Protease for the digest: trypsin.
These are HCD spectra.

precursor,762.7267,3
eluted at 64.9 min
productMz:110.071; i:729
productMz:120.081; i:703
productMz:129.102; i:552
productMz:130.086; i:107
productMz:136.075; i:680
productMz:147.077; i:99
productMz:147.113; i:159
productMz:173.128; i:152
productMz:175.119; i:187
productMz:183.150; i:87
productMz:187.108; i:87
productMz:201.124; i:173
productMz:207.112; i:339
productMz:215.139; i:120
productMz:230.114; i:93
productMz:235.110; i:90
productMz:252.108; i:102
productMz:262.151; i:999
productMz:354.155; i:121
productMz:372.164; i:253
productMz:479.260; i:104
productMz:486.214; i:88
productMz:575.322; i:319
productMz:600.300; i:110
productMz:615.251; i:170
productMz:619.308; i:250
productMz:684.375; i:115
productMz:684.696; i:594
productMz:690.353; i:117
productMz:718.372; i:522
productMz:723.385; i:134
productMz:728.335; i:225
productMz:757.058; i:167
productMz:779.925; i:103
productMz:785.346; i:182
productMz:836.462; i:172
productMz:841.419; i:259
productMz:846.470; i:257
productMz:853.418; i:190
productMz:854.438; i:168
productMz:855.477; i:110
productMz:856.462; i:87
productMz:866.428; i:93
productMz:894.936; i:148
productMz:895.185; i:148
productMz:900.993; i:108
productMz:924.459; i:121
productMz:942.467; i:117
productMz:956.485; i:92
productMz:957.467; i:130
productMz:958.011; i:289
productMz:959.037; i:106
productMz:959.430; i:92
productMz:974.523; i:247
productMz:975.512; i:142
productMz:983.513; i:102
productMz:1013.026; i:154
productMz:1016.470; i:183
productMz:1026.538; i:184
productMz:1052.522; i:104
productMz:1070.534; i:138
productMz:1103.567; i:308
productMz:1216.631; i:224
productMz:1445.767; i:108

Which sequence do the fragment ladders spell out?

The precursor is at m/z 762.7267, its charge is 3+, and its neutral mass is 2285.158 Da.

The y series goes from the C-terminus, and its starting value is water plus a proton (19.018):
y1 175.119: +156.101 = R
y2 262.151: +87.032 = S
y? 619.308: +357.157 = residues left unassigned
y? 718.372: +99.064 = V
y? 846.470: +128.098 = K
y? 974.523: +128.053 = Q
y? 1103.567: +129.044 = E
y? 1445.767: +342.200 = maybe R + W; order not shown
Going from the last y ion to the whole peptide (MH+): 840.40 = residues left unassigned

Here is the b series, read from the N-terminus and starting from a proton (1.007):
b2 235.110: +234.103 = maybe A + Y, or F + S, or H + P; order not shown
b3 372.164: +137.054 = H
b4 486.214: +114.050 = N
b5 615.251: +129.037 = E
b6 728.335: +113.084 = L/I
b7 841.419: +113.084 = L/I
b8 942.467: +101.048 = T
b9 1070.534: +128.067 = Q

From b 1070.534, y 1103.567 and the neutral mass: 113.07 = L/I

These steps get as far as <gap 234.103>HNELLTQLEQKV<gap 357.157>SR, leaving the gaps open. Any L could be I.

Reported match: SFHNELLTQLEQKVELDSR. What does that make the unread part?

234.103: SF, 234.100 by calculation
357.157: ELD, 357.154 by calculation
The whole peptide comes to 2285.165 Da, against 2285.158 measured.

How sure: firm, 99%
Matched peaks:
y1	175.119
y2	262.151
y5	619.308
y6	718.372
y7	846.470
y8	974.523
y9	1103.567
y12	1445.767
y12++	723.385
y13++	779.925
y14++	836.462
y15++	900.993
y16++	958.011
y17++	1026.538
y17+++	684.696
b2	235.110
b3	372.164
b4	486.214
b5	615.251
b6	728.335
b7	841.419
b8	942.467
b9	1070.534
b17++	1013.026
y8-NH3++	479.260
b3-H2O	354.155
b8-H2O	924.459
b9-H2O	1052.522
a2	207.112
parent-NH3+++	757.058
int LT	215.139
int TQ	230.114
int HN	252.108
Imm-H	110.071
Imm-F	120.081